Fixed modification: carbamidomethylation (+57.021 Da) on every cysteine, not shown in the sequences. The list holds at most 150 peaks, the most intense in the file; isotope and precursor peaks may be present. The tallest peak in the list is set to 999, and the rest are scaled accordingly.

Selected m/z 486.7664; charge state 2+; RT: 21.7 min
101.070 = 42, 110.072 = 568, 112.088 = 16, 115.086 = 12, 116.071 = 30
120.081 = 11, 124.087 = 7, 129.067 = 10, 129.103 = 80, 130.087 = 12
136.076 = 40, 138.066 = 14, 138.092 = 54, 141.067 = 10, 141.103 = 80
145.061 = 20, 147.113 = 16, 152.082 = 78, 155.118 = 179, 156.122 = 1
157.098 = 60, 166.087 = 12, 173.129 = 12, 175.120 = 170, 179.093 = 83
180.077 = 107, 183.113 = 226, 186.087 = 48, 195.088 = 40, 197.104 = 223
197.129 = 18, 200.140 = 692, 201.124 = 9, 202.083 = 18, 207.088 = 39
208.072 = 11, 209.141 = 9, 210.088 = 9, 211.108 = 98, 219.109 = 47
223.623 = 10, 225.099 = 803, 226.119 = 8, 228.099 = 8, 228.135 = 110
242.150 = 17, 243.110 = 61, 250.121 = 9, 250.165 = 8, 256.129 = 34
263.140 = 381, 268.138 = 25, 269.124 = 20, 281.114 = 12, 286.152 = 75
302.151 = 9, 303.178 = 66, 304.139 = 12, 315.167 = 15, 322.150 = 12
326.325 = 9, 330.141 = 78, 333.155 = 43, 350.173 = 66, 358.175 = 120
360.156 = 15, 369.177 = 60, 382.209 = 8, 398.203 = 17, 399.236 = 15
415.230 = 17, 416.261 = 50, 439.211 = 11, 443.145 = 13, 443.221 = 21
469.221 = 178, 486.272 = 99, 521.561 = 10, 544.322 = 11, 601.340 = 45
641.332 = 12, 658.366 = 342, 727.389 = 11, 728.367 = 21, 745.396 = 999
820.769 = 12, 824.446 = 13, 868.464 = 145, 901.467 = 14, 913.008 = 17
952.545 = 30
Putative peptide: NLSGGQIQR
Confidence: very strong, 99%
Precursor mass error: +3.5 ppm
Intensity explained: 40%
Protein match: ABC transporter ATP-binding protein/permease (FUT82_04290, A0A0B7GVY7)
Order not fixed by the main ion series: N1-L2
Marked peaks:
Q immonium 101.070
R-NH3 immonium 112.088
y1+ 175.120
a2+ 200.140
internal SGG 202.083
b2-NH3+ 211.108
b2+ 228.135
internal GGQ 243.110
y2-NH3+ 286.152
y2+ 303.178
b3+ 315.167
internal SGGQ 330.141
y3-NH3+ 399.236
y3+ 416.261
y4+ 544.322
y5+ 601.340
y6+ 658.366
y7-H2O+ 727.389
y7-NH3+ 728.367
y7+ 745.396

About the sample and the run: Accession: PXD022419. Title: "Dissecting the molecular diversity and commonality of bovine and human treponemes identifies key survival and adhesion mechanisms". Conditions of this sample: material: cell pellet. Digestion: trypsin. Which instrument? Q Exactive.